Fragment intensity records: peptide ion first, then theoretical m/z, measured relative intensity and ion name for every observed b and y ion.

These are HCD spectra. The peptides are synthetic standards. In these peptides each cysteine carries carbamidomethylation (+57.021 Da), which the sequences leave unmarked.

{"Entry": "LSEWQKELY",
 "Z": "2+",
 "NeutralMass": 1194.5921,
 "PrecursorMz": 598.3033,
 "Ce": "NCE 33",
 "mz_values": [182.08, 201.12, 295.17, 330.17, 386.70, 424.21, 433.72, 451.22, 498.25, 507.77, 516.25, 552.30, 644.30, 680.36, 772.40, 866.44, 901.44, 995.48, 1014.53, 1082.52],
 "intensity_values": [100, 39, 21, 14, 1, 3, 5, 10, 2, 1, 11, 52, 14, 20, 7, 25, 71, 9, 16, 16],
 "label": ["y1", "b2", "y2", "b3", "b6 2+", "y3", "y6 2+", "b7 2+", "y7 2+", "b8 2+", "b4", "y4", "b5", "y5", "b6", "y6", "b7", "y7", "b8", "y8"]}

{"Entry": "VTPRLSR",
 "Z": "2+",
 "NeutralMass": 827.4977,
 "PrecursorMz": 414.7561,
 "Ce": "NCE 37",
 "mz_values": [175.12, 201.12, 262.15, 314.70, 375.24, 454.28, 628.39, 654.39],
 "intensity_values": [100, 17, 4, 32, 24, 19, 6, 4],
 "label": ["y1", "b2", "y2", "y5 2+", "y3", "b4", "y5", "b6"]}

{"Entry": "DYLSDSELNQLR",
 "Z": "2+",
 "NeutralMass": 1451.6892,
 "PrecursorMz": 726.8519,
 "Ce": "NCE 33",
 "mz_values": [175.12, 279.10, 288.20, 392.18, 416.26, 530.30, 643.39, 772.43, 859.46, 974.49, 1061.52, 1174.61],
 "intensity_values": [29, 59, 7, 9, 8, 19, 23, 12, 39, 37, 100, 24],
 "label": ["y1", "b2", "y2", "b3", "y3", "y4", "y5", "y6", "y7", "y8", "y9", "y10"]}

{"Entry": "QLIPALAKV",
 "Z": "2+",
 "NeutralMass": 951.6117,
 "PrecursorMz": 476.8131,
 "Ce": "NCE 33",
 "mz_values": [118.09, 242.15, 246.18, 299.70, 317.22, 355.23, 356.24, 418.27, 430.30, 501.34, 523.32, 598.39, 711.48, 824.56],
 "intensity_values": [5, 44, 33, 55, 21, 19, 4, 11, 16, 15, 2, 100, 21, 2],
 "label": ["y1", "b2", "y2", "y6 2+", "y3", "b3", "y7 2+", "b8 2+", "y4", "y5", "b5", "y6", "y7", "y8"]}

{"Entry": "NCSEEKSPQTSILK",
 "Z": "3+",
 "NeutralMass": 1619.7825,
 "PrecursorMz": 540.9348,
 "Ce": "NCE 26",
 "mz_values": [147.11, 260.20, 275.08, 281.18, 362.11, 373.28, 393.74, 418.17, 437.26, 460.31, 466.69, 491.16, 501.30, 530.72, 561.36, 565.82, 581.25, 620.20, 624.76, 630.35, 673.86, 689.42, 748.29, 753.88, 786.47, 835.33, 873.50, 1001.60, 1130.64],
 "intensity_values": [6, 4, 27, 1, 2, 1, 19, 1, 3, 4, 1, 1, 6, 1, 14, 12, 1, 1, 1, 14, 100, 4, 2, 13, 16, 4, 10, 2, 1],
 "label": ["y1", "y2", "b2", "y5 2+", "b3", "y3", "y7 2+", "b7 2+", "y8 2+", "y4", "b8 2+", "b4", "y9 2+", "b9 2+", "y5", "y10 2+", "b10 2+", "b5", "b11 2+", "y11 2+", "y12 2+", "y6", "b6", "y13 2+", "y7", "b7", "y8", "y9", "y10"]}

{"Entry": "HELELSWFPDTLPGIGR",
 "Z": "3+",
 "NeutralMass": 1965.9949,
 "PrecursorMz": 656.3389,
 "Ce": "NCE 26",
 "mz_values": [175.12, 232.14, 250.15, 267.11, 306.70, 311.66, 345.22, 380.19, 402.25, 448.22, 463.26, 499.30, 509.24, 521.75, 536.79, 570.28, 612.38, 622.32, 678.32, 709.35, 713.43, 734.86, 828.46, 868.44, 895.43, 925.51, 1042.50, 1072.58, 1254.58, 1355.63, 1468.71],
 "intensity_values": [1, 3, 10, 2, 1, 1, 1, 1, 3, 4, 75, 72, 5, 2, 16, 1, 7, 11, 3, 18, 15, 1, 12, 2, 39, 100, 38, 3, 1, 1, 1],
 "label": ["y1", "y2", "y5 2+", "b2", "y6 2+", "b5 2+", "y3", "b3", "y4", "b7 2+", "y9 2+", "y5", "b4", "b8 2+", "y10 2+", "b9 2+", "y6", "b5", "b11 2+", "b6", "y7", "b12 2+", "y8", "b15 2+", "b7", "y9", "b8", "y10", "b10", "b11", "b12"]}

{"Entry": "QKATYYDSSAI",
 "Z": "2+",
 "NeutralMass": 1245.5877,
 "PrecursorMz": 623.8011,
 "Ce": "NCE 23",
 "mz_values": [132.10, 203.14, 257.16, 290.17, 328.20, 377.20, 378.19, 429.25, 435.70, 479.22, 492.23, 522.74, 558.25, 592.31, 655.29, 755.37, 818.36, 870.40, 919.40, 957.43, 990.44, 1044.46, 1115.50, 1118.54],
 "intensity_values": [84, 100, 5, 21, 9, 11, 3, 14, 18, 18, 14, 31, 36, 15, 22, 20, 8, 27, 4, 26, 6, 53, 61, 4],
 "label": ["y1", "y2", "b2", "y3", "b3", "y4", "b6 2+", "b4", "b7 2+", "b8 2+", "y5", "b9 2+", "b10 2+", "b5", "y6", "b6", "y7", "b7", "y8", "b8", "y9", "b9", "b10", "y10"]}

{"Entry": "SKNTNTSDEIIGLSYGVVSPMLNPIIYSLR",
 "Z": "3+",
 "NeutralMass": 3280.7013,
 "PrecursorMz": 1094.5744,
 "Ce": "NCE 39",
 "mz_values": [175.12, 216.13, 288.20, 330.18, 375.24, 538.30, 646.32, 651.38, 733.35, 764.47, 848.37, 861.52, 975.56, 977.42, 1088.65, 1090.50, 1219.69, 1260.61, 1316.74, 1373.69, 1403.77, 1502.84],
 "intensity_values": [86, 17, 12, 12, 14, 36, 10, 20, 11, 9, 15, 80, 48, 21, 23, 25, 14, 15, 100, 15, 67, 36],
 "label": ["y1", "b2", "y2", "b3", "y3", "y4", "b6", "y5", "b7", "y6", "b8", "y7", "y8", "b9", "y9", "b10", "y10", "b12", "y11", "b13", "y12", "y13"]}

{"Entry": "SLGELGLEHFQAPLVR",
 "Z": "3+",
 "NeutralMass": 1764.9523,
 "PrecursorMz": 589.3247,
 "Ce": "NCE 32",
 "mz_values": [175.12, 201.12, 242.67, 258.14, 274.19, 278.18, 387.19, 387.27, 415.75, 484.28, 484.32, 500.27, 542.28, 548.80, 555.36, 557.29, 605.34, 633.85, 670.38, 683.42, 690.39, 754.91, 783.43, 796.43, 830.49, 839.97, 936.48, 967.55, 1083.55, 1096.59, 1209.67, 1266.70, 1379.78],
 "intensity_values": [17, 51, 1, 16, 3, 1, 9, 2, 1, 22, 16, 1, 1, 10, 22, 1, 8, 50, 1, 28, 42, 7, 100, 1, 33, 1, 1, 21, 3, 12, 2, 4, 1],
 "label": ["y1", "b2", "y4 2+", "b3", "y2", "y5 2+", "b4", "y3", "y7 2+", "y8 2+", "y4", "b5", "b10 2+", "y9 2+", "y5", "b6", "y10 2+", "y11 2+", "b7", "y6", "y12 2+", "y13 2+", "y14 2+", "b15 2+", "y7", "y15 2+", "b9", "y8", "b10", "y9", "y10", "y11", "y12"]}

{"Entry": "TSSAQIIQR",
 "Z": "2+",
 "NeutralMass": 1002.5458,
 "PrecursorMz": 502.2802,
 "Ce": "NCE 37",
 "mz_values": [175.12, 189.09, 276.12, 303.18, 347.16, 416.26, 475.21, 529.35, 657.40, 728.44, 815.47, 902.51],
 "intensity_values": [35, 24, 4, 24, 2, 51, 2, 68, 66, 53, 100, 21],
 "label": ["y1", "b2", "b3", "y2", "b4", "y3", "b5", "y4", "y5", "y6", "y7", "y8"]}